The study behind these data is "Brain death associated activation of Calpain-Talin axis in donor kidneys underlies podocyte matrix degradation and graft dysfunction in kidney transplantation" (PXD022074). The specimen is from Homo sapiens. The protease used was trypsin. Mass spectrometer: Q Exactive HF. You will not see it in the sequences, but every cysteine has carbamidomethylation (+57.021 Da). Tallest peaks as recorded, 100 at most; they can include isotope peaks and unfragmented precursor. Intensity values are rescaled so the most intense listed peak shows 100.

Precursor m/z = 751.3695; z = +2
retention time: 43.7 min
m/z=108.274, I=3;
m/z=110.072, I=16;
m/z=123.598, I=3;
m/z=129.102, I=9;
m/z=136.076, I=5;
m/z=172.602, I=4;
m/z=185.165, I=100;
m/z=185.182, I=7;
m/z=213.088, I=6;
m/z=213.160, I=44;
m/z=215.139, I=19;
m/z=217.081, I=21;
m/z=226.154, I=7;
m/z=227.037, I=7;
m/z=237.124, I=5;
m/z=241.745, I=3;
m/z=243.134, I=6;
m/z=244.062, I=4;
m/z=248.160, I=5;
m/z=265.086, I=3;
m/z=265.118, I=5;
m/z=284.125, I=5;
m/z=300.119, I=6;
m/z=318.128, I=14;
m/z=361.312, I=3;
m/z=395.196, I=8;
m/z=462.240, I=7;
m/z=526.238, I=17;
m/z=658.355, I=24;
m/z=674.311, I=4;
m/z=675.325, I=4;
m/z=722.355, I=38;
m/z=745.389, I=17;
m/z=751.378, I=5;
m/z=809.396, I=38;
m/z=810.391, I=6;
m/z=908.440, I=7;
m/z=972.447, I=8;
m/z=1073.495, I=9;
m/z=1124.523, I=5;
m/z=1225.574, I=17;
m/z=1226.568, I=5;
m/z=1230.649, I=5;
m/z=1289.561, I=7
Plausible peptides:
#1 LVTDTYSPVMM(+15.99)TK, 0.95
Modifications: oxidation on M11
Monoisotopic mass: 1500.7204 Da
Share of listed intensity explained: 77%
Bonds covered: 8 of 12
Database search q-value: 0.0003
Protein match: Xaa-Pro aminopeptidase 2 (XPNPEP2, O43895)
Position in protein: 342-354
Neutral mass: 1500.724 Da
Residues whose order the peaks leave open: L1-V2, T3-D4, P8-V9, T12-K13
Annotation: 248.160 is y2; 395.196 is y3; 526.238 is y4; 722.355 is y6; 809.396 is y7; 972.447 is y8; 1073.495 is y9; 1289.561 is y11; 213.160 is b2; 129.102 is y1-H2O; 462.240 is y4-CH4SO; 658.355 is y6-CH4SO; 745.389 is y7-CH4SO; 1124.523 is y10-CH4SO; 1225.574 is y11-CH4SO; 675.325 is b6-H2O; 185.165 is a2; 217.081 is internal TD; 237.124 is internal TY-CO; 265.118 is internal TY; 300.119 is internal TDT-H2O; 318.128 is internal TDT; 136.076 is Imm-Y; 1226.568 is y11-CH4SO 13C